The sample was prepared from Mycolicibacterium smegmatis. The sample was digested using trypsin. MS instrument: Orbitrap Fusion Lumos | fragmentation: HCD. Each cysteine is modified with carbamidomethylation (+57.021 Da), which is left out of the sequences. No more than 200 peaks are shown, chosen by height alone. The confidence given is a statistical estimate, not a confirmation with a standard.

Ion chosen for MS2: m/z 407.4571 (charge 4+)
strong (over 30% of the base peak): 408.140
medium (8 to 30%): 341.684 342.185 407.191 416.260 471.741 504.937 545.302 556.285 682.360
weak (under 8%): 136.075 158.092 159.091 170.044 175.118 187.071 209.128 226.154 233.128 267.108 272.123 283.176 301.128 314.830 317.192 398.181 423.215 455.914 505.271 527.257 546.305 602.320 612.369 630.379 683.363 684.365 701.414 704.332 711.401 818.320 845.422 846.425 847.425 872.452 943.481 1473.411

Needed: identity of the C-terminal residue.
Arginine [R].

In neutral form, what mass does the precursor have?
1625.799 Da [(m/z − 1.00728) × 4].

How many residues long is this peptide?
Number of residues: 14.

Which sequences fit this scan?
KPSWGEPYHEVAAR (0.99)

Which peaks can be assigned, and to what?
136.08 -> immonium Y | 158.09 -> y1-NH3 | 159.09 -> immonium W | 175.12 -> y1 | 187.07 -> internal GE | 209.13 -> b2-NH3 | 226.15 -> b2 | 267.11 -> internal HE | 301.13 -> internal YH | 314.83 -> y8 3+ | 317.19 -> y3 | 341.68 -> y6 2+ | 342.19 -> y6 2+ isotope | 398.18 -> internal PYH | 416.26 -> y4 | 423.22 -> y7 2+ | 471.74 -> y8 2+ | 527.26 -> y9-H2O 2+ | 545.30 -> y5 | 546.31 -> y5 isotope | 556.29 -> b5 | 682.36 -> y6 | 683.36 -> y6 isotope | 684.37 -> y6 2nd isotope | 845.42 -> y7 | 846.43 -> y7 isotope | 847.43 -> y7 2nd isotope

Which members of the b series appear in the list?
b2 and b5.

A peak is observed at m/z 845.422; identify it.
You are looking at y7 at m/z 845.422, which corresponds to the last 7 residues (YHEVAAR), charge 1+.